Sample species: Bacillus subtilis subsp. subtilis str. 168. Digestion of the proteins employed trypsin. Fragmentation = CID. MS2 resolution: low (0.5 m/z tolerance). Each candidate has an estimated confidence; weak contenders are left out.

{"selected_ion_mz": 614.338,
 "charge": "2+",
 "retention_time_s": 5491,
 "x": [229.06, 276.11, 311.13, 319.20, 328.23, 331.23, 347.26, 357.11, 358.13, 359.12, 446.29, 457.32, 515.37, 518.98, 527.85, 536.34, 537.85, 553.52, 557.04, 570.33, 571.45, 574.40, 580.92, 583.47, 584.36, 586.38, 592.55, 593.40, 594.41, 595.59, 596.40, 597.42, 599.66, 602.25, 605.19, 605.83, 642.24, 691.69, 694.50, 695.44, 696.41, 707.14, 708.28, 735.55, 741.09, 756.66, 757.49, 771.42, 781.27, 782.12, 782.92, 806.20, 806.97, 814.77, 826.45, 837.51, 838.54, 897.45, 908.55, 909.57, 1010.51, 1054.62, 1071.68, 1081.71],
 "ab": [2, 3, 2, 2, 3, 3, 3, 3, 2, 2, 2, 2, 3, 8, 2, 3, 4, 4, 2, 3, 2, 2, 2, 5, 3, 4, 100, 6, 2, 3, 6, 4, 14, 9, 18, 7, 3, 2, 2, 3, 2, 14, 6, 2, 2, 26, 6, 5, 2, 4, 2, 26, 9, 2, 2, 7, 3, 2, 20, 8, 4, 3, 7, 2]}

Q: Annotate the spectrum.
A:
- b3-NH3, 311.13
- b3, 328.23
- y3, 331.23
- y5, 515.37
- y6, 586.38
- prec-H2O++, 605.19
- b6, 642.24
- b7-H2O, 695.44
- y8, 771.42
- b9, 897.45
- b10, 1010.51
- y11-NH3, 1054.62
- y11, 1071.68
- b11, 1081.71

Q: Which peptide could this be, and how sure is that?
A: (+43.01)-IGNENAAALIAK
Match confidence: 0.85